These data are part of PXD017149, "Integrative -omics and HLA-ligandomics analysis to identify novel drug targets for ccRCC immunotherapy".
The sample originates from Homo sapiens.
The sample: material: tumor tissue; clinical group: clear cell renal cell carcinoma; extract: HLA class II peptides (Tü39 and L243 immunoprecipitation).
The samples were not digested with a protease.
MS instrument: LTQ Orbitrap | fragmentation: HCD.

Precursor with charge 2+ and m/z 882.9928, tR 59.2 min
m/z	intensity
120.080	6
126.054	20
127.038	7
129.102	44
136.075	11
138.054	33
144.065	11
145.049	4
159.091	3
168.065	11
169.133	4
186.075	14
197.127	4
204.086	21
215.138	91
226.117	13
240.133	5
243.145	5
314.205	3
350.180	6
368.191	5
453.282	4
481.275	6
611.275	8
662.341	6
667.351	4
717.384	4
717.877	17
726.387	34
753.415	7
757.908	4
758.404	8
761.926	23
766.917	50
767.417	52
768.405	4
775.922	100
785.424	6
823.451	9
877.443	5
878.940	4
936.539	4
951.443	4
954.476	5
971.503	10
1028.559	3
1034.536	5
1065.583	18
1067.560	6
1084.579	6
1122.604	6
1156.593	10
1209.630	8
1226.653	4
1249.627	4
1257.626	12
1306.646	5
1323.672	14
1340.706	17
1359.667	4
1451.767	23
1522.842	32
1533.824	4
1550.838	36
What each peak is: immonium W = 159.091, y2-18 = 197.127, y2 = 215.138, b2 = 240.133, internal NK = 243.145, y3 = 314.205, b3-18 = 350.180, b3 = 368.191, a4 = 453.282, b4 = 481.275, b11^2 = 662.341, b5 = 667.351, b12-18^2 = 717.384, b12-17^2 = 717.877, b12^2 = 726.387, b13-18^2 = 766.917, b13-18^2 M+1 = 767.417, b13^2 = 775.922, b6 = 823.451, b7 = 936.539, b8 = 1065.583, b9 = 1122.604, b10 = 1209.630, b11-17 = 1306.646, b11 = 1323.672, b12 = 1451.767, a13 = 1522.842, b13 = 1550.838
Possible peptides:
1) [Gln->pyro-Glu]-QKQIWRIEGSNKVPV | 99%
Calculated monoisotopic mass: 1763.9683 Da; Error: +1.6 ppm; Explained intensity: 60%; Cleavages seen: 12 of 14; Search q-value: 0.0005; Protein: Gelsolin (GSN, P06396); Neutral mass: 1763.971 Da